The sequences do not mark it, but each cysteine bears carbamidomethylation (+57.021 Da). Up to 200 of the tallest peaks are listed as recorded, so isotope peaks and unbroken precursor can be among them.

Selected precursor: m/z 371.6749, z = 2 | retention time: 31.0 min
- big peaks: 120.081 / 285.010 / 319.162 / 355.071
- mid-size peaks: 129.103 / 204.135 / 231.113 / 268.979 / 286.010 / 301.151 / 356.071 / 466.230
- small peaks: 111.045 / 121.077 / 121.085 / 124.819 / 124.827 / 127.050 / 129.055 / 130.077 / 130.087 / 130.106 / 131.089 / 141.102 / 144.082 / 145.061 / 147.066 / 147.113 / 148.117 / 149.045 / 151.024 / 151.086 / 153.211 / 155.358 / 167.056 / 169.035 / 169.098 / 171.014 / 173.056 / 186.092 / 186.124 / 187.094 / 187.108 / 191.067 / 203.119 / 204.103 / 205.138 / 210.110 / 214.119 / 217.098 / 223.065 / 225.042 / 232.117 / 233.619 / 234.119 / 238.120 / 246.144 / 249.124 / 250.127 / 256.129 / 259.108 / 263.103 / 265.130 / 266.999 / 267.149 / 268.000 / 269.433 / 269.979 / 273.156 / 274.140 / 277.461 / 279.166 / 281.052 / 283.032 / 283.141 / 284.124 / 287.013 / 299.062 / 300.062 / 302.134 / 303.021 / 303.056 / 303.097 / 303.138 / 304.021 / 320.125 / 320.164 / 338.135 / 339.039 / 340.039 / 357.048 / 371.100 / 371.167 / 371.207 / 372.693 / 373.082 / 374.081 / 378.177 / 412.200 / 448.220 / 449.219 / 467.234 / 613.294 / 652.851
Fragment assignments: 120.081 (immonium F), 319.162 (y3), 204.135 (y2), 466.230 (y4), 129.103 (y1-H2O), 301.151 (y3-H2O), 249.124 (a2), 147.113 (y1), 448.220 (y4-H2O), 130.087 (y1-NH3), 320.164 (y3 M+1), 121.085 (immonium F M+1), 302.134 (y3-NH3), 467.234 (y4 M+1), 186.124 (y2-H2O), 233.619 (y4++), 205.138 (y2 M+1), 259.108 (b2-H2O), 187.108 (y2-NH3), 449.219 (y4-H2O M+1), 263.103 (internal FN[Deamidated]), 320.125 (internal FN[Deamidated]G), 250.127 (a2 M+1), 145.061 (internal N[Deamidated]G-CO), 130.106 (y1-H2O M+1), 613.294 (y5), 234.119 (y4++ M+1), 148.117 (y1 M+1), 173.056 (internal N[Deamidated]G), 131.089 (y1-NH3 M+1)
Possible identities:
1. EFFN[Deamidated]GK	99%
Calculated monoisotopic mass: 741.3334 Da; Precursor error: +2.5 ppm; Bonds covered: 5 of 5; Precursor neutral mass: 741.335 Da; Residues the ladder does not order: none

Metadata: The sample was sourced from Homo sapiens. Spectra were acquired by HCD fragmentation.